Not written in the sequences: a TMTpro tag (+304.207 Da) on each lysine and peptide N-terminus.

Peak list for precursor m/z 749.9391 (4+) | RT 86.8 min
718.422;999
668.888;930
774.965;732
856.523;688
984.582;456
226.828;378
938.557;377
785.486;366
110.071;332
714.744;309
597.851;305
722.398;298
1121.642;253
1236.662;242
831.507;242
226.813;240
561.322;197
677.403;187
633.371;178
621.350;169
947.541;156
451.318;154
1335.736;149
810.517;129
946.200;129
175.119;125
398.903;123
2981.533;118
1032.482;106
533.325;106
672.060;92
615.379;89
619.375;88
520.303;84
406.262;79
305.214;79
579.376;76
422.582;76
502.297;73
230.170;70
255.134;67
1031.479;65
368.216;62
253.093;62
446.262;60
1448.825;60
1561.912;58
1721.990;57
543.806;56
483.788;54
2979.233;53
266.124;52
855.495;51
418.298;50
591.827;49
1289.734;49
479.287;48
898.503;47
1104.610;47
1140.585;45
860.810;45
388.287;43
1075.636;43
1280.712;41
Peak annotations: 110.07 [imm. H], 175.12 [y1], 253.09 [DH internal], 266.12 [HQ internal], 305.21 [cleaved tag], 418.30 [b1], 483.79 [y9-H2O²⁺], 502.30 [y4], 533.33 [b2], 561.32 [y10²⁺], 597.85 [b5²⁺], 615.38 [y5], 633.37 [b6²⁺], 668.89 [b7²⁺], 718.42 [b8²⁺], 774.97 [b9²⁺], 785.49 [y7], 831.51 [b10²⁺], 856.52 [y8], 938.56 [b12²⁺], 984.58 [y9], 1104.61 [y10-NH3], 1121.64 [y10], 1236.66 [y11], 1335.74 [y12], 1448.83 [y13], 1561.91 [y14]
Assignment: LDKNDAAVLLVDHQAGLLS(fo)LVR
Certainty: very likely, 85%
Elemental formula: C121[13C]14H228N32[15N]4O39 | Monoisotopic mass: 2995.7316 Da | Bonds covered: 16 of 21 | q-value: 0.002 | Observed mass: 2995.727 Da | Stretches of unproven order: K3-D5, G16-L17, S19-V21

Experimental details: Digestion protease: trypsin. Acquisition was done on Orbitrap Fusion Lumos.